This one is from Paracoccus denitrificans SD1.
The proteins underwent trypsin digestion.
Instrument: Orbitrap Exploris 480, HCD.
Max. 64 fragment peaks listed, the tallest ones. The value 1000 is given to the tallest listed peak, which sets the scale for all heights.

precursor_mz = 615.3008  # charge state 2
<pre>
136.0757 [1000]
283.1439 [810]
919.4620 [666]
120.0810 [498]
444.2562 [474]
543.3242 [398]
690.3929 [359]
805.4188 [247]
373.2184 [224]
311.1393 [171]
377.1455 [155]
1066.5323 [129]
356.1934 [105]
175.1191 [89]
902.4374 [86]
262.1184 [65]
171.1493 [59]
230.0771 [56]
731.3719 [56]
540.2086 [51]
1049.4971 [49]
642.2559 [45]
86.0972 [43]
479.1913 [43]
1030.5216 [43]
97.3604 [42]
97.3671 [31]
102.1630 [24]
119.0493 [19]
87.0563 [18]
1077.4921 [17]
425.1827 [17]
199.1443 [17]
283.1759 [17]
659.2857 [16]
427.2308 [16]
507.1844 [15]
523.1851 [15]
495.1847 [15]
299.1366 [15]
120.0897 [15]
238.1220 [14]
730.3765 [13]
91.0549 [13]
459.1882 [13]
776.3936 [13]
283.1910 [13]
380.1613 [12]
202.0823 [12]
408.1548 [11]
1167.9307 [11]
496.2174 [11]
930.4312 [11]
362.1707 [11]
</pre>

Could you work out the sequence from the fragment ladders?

The precursor m/z of 615.3008 at charge 2+ translates to a neutral mass of 1228.587 Da.

y ladder as read from the C-terminus, with water plus a proton (19.018) as the base:
y1 175.1191: +156.1013 = R
y3 373.2184: +198.0993 = possibly P + T
y4 444.2562: +71.0378 = A
y5 543.3242: +99.0680 = V
y6 690.3929: +147.0687 = F
y7 805.4188: +115.0259 = D
y8 919.4620: +114.0432 = N
y9 1066.5323: +147.0703 = F
Remainder from the last y ion to MH+: 163.06 = Y

Here is the b series, read from the N-terminus and starting from a proton (1.007):
b2 311.1393: +310.1320 = possibly F + Y
b3 425.1827: +114.0434 = N
b4 540.2086: +115.0259 = D

From these steps alone: YFNDFVA(198.0993 Da)R.

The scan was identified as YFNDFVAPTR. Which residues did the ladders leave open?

The gap of 198.0993 is PT, calculated 198.100.
Total: 1228.588 Da calculated, 1228.587 Da from the precursor.

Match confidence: high
Peak assignments:
87.0563,Imm-N
120.0810,Imm-F
136.0757,Imm-Y
175.1191,y1
202.0823,int. ND-CO
230.0771,int. ND
262.1184,int. FN
283.1439,a2
311.1393,b2
356.1934,y3-NH3
362.1707,int. DFV
373.2184,y3
377.1455,int. FND
408.1548,b3-NH3
425.1827,b3
427.2308,y4-NH3
444.2562,y4
523.1851,b4-NH3
540.2086,b4
543.3242,y5
690.3929,y6
805.4188,y7
902.4374,y8-NH3
919.4620,y8
1049.4971,y9-NH3
1066.5323,y9